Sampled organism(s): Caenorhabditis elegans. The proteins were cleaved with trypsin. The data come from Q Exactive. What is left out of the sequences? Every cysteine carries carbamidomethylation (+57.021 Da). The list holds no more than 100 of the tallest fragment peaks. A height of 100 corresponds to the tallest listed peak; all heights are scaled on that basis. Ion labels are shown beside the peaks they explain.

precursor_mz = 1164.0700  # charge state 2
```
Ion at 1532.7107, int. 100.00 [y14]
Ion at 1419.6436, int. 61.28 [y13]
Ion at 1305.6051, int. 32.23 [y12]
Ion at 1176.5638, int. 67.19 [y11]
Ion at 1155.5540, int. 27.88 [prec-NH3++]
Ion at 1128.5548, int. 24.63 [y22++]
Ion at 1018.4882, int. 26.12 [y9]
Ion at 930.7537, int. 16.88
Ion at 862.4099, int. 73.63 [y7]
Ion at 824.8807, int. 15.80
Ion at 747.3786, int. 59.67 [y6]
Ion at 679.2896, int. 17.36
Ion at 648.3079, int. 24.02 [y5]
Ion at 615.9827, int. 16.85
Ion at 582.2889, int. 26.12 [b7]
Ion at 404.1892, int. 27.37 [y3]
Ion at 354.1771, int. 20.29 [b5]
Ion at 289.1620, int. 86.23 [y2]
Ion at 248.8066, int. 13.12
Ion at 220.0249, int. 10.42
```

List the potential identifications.
- APAGGIDNVLNESAGVDVMLDNR, 99%

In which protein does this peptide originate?
Asparagine--tRNA ligase, cytoplasmic (nars-1, Q19722), residues 207 to 229.